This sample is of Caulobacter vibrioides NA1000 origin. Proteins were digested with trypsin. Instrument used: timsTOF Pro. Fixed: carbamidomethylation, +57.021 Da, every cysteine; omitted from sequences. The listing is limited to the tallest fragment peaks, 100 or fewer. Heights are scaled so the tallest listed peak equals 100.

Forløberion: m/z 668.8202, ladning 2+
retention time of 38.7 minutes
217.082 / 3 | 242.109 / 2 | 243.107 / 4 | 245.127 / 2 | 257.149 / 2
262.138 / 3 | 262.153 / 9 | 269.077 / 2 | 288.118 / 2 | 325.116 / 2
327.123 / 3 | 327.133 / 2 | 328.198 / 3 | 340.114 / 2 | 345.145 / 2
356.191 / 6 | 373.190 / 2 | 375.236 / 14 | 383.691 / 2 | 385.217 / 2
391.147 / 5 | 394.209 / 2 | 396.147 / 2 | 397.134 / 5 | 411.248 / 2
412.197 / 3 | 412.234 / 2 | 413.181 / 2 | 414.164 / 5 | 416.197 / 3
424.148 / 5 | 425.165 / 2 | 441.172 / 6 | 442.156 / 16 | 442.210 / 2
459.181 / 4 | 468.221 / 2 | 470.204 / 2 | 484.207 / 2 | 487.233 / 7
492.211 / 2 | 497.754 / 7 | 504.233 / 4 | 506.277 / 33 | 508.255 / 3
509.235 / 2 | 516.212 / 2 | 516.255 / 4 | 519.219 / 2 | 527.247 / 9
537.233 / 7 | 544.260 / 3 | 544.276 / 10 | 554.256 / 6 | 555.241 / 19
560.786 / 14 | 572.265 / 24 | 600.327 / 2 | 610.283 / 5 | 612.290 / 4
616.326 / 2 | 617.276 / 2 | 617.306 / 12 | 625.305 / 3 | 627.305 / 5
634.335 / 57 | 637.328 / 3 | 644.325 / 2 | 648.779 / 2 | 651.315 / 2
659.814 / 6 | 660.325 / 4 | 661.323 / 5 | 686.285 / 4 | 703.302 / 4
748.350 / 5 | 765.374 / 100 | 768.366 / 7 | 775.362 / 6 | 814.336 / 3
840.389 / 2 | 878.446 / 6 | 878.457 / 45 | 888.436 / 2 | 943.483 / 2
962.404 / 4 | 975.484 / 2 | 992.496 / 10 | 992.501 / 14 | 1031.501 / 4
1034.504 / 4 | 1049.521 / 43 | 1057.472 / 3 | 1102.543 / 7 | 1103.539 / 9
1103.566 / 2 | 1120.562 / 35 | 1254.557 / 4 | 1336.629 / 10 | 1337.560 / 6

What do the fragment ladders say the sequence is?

Neutral mass 1335.626 Da (precursor m/z 668.8202, 2+).

Beginning at water plus a proton (19.018), read the y ions from the C-terminus:
y2 262.153: +243.135 = a gap (could be D + K, or R + S, in either order)
y3 375.236: +113.083 = L/I
y4 506.277: +131.041 = M
y5 634.335: +128.058 = Q
y6 765.374: +131.039 = M
y7 878.457: +113.083 = L/I
y8 992.501: +114.044 = N
y9 1049.521: +57.020 = G
y10 1120.562: +71.041 = A
Delta (MH+ - last y): 216.07 = a gap (could be D + T, or E + S, in either order)

Reading from the N-terminal end, the b series starts at a proton (1.007):
b2 217.082: +216.075 = a gap (could be D + T, or E + S, in either order)
b3 288.118: +71.036 = A
b4 345.145: +57.027 = G
b5 459.181: +114.036 = N
b6 572.265: +113.084 = L/I
b7 703.302: +131.037 = M
b9 962.404: +259.102 = a gap (could be C(+57.02) + V, or M + Q, in either order)
Step from the final b ion to the whole peptide (MH+ - H2O): 356.22 = a gap that this step does not resolve

Together the steps give [216.075 Da]AGNLMQML[243.135 Da], with each open stretch written as its mass. L is written for L/I.

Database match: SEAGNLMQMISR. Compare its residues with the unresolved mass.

216.075 = SE (calculated 216.075)
243.135 = SR (calculated 243.133)
Total: 1335.628 Da calculated, 1335.626 Da from the precursor.

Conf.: 99%
Matched peaks:
ion	m/z
b2	217.082
int(AGN)	243.107
y2-NH3	245.127
y2	262.153
b3	288.118
b4-H2O	327.133
b4	345.145
int(AGNL)	356.191
int(LMQ)	373.190
y3	375.236
int(MQM)	391.147
int(GNLM)	416.197
b5-H2O	441.172
b5-NH3	442.156
b5	459.181
int(NLMQ)	487.233
int(LMQM)	504.233
y4	506.277
y9-H2O^2	516.255
a6	544.276
b6-H2O	554.256
b6-NH3	555.241
y10^2	560.786
b6	572.265
y5-H2O	616.326
y5-NH3	617.306
y11^2	625.305
y5	634.335
p-H2O^2	659.814
b7-NH3	686.285
b7	703.302
y6-NH3	748.350
y6	765.374
b8-NH3	814.336
y7	878.457
b9	962.404
y8-NH3	975.484
y8	992.501
y9-H2O	1031.501
y9	1049.521
b10-H2O	1057.472
y10-H2O	1102.543
y10-NH3	1103.539
y10	1120.562
p	1336.629